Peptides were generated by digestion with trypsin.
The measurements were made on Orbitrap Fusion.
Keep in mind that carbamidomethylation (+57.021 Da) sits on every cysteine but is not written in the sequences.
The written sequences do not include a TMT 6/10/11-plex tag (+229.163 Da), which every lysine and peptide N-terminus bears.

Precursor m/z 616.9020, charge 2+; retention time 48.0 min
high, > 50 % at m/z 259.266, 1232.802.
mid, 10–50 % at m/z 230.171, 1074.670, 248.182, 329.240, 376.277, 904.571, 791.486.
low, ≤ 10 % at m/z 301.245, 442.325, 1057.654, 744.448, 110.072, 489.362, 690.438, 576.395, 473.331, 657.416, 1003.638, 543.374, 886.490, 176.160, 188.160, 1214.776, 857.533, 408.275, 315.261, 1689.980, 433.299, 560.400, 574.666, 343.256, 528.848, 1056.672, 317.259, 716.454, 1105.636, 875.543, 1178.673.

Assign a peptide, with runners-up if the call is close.
1) VITNSLK (prob. 99%)

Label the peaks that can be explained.
230.171 = whole tag; 301.245 = a1; 329.240 = b1; 376.277 = y1; 442.325 = b2; 489.362 = y2; 543.374 = b3; 576.395 = y3; 657.416 = b4; 690.438 = y4; 716.454 = a5; 744.448 = b5; 791.486 = y5; 857.533 = b6; 904.571 = y6; 1232.802 = p

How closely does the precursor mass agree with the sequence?
Theoretical m/z = 616.9026, thus error = -0.9 ppm.